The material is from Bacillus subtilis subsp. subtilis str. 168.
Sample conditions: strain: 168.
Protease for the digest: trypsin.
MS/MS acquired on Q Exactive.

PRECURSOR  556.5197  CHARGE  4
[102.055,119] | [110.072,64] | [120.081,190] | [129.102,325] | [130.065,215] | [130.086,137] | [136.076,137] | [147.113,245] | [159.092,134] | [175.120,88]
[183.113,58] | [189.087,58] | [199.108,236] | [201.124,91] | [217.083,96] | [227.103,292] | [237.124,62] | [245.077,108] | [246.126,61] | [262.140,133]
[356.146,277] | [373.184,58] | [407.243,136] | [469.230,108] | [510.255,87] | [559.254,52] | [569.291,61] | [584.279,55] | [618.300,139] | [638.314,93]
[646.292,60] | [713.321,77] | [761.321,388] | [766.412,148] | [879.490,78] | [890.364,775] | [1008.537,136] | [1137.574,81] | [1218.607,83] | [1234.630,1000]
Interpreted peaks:
147.113	y(1)+
262.140	y(2)+
510.255	y(4)+
638.314	y(5)+
766.412	y(6)+
879.490	y(7)+
1008.537	y(8)+
1137.574	y(9)+
569.291	y(9)++
1234.630	y(10)+
217.083	b(2)+
373.184	b(3)+
646.292	b(5)+
761.321	b(6)+
890.364	b(7)+
129.102	y(1)-H2O+
130.086	y(1)-NH3+
189.087	a(2)+
618.300	a(5)+
199.108	int(PE-CO)
227.103	int(PE)
245.077	int(DE)
356.146	int(PEE)
469.230	int(PEEI)
102.055	imm. E
120.081	imm. F
159.092	imm. W
Proposed peptide: SERSWDEVPEEIKQTFDK
Confidence in the match: high, 99%
Molecular formula: C97H147N25O35
Calculated mass: 2222.0491 Da
Error: +0.2 ppm
Matched intensity: 83%
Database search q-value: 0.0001
Neutral mass: 2222.050 Da
Residues the ladder does not order: S1-E2, S4-W5, T15-F16